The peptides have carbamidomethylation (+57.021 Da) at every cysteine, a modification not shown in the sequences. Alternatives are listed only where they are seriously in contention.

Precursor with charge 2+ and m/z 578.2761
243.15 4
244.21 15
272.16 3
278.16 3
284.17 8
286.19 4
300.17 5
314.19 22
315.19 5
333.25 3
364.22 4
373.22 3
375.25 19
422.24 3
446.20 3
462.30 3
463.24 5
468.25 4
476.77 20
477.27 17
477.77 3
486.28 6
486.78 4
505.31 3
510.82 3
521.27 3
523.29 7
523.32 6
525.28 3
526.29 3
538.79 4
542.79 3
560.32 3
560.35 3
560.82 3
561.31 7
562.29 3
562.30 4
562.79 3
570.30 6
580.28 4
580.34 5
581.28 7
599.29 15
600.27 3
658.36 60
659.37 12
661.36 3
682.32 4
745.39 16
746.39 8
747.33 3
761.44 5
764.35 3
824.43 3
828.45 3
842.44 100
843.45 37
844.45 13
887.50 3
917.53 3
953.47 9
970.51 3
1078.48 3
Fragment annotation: 244.21: y2 | 286.19: a3 | 314.19: b3 | 373.22: y7(2+) | 375.25: y3 | 476.77: y9-H2O(2+) | 542.79: y10(2+) | 561.31: y5 | 562.29: y5 isotope | 658.36: y6 | 659.37: y6 isotope | 745.39: y7 | 746.39: y7 isotope | 764.35: b8-NH3 | 824.43: y8-H2O | 842.44: y8 | 843.45: y8 isotope | 953.47: y9-NH3 | 970.51: y9
Plausible peptides:
#1 ANQPSPGEMPK (prob. 99%)
PTMs: none; Elemental formula: C48H78N14O17S; Bond coverage: 8 of 10; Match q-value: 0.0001; Residues the ladder does not order: G7-E8, P10-K11

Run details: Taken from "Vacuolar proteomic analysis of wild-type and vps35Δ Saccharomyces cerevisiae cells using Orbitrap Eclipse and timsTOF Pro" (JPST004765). This one is from Saccharomyces cerevisiae. The sample: strain: BY4741; material: isolated vacuoles; genotype: vps35 deletion; time: stationary phase. The protein sample was treated with trypsin for digestion. Fragment m/z values are accurate only to about 0.5.